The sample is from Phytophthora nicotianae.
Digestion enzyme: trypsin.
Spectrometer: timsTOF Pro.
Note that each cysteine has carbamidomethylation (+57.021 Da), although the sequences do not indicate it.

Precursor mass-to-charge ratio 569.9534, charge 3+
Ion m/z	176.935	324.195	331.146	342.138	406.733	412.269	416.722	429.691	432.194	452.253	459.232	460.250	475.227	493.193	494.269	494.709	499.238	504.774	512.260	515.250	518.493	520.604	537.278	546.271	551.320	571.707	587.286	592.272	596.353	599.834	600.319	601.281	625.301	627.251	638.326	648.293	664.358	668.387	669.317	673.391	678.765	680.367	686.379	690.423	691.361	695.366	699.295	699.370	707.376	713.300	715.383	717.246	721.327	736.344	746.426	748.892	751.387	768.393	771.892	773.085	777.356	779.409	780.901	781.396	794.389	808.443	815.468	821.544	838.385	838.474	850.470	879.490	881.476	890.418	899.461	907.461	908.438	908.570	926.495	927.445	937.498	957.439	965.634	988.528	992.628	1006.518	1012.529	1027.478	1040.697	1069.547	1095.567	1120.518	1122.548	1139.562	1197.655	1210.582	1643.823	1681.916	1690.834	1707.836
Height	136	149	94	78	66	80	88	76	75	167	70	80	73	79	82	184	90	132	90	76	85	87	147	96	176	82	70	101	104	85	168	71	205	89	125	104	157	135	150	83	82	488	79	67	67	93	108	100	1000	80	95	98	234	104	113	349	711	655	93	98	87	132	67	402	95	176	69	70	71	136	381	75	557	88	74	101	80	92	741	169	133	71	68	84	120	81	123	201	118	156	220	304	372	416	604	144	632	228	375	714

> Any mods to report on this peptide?
Yes, the peptide is modified: oxidation on M2 and deamidation on Q4.

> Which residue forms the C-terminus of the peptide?
Lysine, written K.

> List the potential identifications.
FM[Oxidation]SQ[Deamidated]PLHVAEVFTGK, 0.95

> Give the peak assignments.
* 429.691 = b7²⁺
* 452.253 = y4
* 494.269 = y9²⁺
* 551.320 = y5
* 680.367 = y6
* 707.376 = y13²⁺
* 721.327 = b6
* 748.892 = y14-CH4SO²⁺
* 751.387 = y7
* 771.892 = y14-H2O²⁺
* 780.901 = y14²⁺
* 794.389 = b7-CH4SO
* 850.470 = y8
* 957.439 = b8
* 1197.655 = y11

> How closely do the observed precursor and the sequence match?
The computed m/z is 569.9519; the error is therefore +2.7 ppm.

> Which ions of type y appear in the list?
y4, y5, y6, y7, y8, y9, y11, y13 and y14.

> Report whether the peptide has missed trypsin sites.
Zero missed sites.